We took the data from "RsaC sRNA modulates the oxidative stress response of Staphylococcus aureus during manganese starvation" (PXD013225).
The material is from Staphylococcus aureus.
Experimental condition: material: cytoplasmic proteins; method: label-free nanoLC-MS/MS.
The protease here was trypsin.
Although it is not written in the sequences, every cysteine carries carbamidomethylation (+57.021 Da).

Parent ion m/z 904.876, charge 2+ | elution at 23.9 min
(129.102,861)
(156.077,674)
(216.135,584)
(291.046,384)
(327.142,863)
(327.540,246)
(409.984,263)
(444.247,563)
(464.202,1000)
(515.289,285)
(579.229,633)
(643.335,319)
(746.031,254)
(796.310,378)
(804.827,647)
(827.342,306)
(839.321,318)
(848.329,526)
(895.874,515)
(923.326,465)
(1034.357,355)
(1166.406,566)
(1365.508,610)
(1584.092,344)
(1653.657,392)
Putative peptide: ISKDAQDQDNDDHGGGH, 99%
Elemental formula: C70H105N25O32 | Explained intensity: 81% | Bonds covered: 10 of 16 | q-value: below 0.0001 | Neutral mass: 1807.737 Da | Stretches of unproven order: K3-D4, D7-Q8, D9-D11
Annotated peaks:
ion	m/z
y5	464.202
y4	327.142
y1	156.077
y15^2	804.827
y6	579.229
y13	1365.508
internal SK	216.135
y11	1166.406
b4	444.247
y16^2	848.329
p-H2O^2	895.874
y9	923.326
b16	1653.657
y15-NH3^2	796.310
y10-NH3	1034.357
b6	643.335
y16-H2O^2	839.321
b16^2	827.342
b5	515.289